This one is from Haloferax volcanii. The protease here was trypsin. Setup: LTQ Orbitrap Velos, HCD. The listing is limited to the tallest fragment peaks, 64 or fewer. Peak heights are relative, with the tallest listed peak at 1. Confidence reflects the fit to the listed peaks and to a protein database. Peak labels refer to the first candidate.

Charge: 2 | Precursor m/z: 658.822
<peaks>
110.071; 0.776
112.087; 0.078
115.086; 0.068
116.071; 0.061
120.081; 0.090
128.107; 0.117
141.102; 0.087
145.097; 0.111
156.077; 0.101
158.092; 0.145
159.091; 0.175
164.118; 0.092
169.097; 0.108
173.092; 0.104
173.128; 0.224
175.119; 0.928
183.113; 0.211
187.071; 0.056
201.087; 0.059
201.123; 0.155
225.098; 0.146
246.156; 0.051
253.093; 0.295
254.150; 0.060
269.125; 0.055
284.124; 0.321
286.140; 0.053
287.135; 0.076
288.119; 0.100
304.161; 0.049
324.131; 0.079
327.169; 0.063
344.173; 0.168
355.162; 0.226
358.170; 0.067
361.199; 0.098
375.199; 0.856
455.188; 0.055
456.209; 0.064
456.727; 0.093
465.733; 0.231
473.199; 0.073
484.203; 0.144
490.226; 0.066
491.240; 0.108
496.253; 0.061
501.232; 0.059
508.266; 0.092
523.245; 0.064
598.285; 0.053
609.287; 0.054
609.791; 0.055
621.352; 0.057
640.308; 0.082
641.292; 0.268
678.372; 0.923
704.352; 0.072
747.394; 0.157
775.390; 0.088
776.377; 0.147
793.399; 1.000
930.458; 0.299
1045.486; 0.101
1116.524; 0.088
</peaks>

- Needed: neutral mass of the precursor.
  Computed: 1315.629 Da. Method: (m/z − 1.00728) × 2.

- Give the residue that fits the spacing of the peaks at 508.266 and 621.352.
  gap=113.086; residue=leucine or isoleucine (L/I); residue mass=113.084

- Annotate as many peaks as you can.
  y1 +R	175.12
y2 +W	361.20
y3 +F	508.27
y4 +I	621.35
y5 +G	678.37
y6 +D	793.40
y7 +H	930.46
y7(2+)	465.73
y8 +D	1045.49
y8(2+)	523.25
y9 +A	1116.52
y10(2+) +T	609.29
b2 +VT	201.12
y1-NH3	158.09
y2-NH3	344.17
y3-NH3	491.24
y6-H2O	775.39
y6-NH3	776.38
y7-H2O(2+)	456.73
b2-H2O	183.11
b3-H2O	254.15
a2	173.13
int. TA-CO	145.10
int. TA	173.09
int. AD	187.07
int. DH-CO	225.10
int. DH	253.09
int. DGI	286.14
int. TAD	288.12
int. ADH	324.13
imm(H)	110.07
imm(R-NH3)	112.09
imm(F)	120.08
imm(W)	159.09
y10(2+) iso1	609.79

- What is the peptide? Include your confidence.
  VTADHDGIFWR (prob. 99%)

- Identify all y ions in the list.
  y1, y2, y3, y4, y5, y6, y7, y8, y9 and y10.

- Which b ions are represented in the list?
  b2.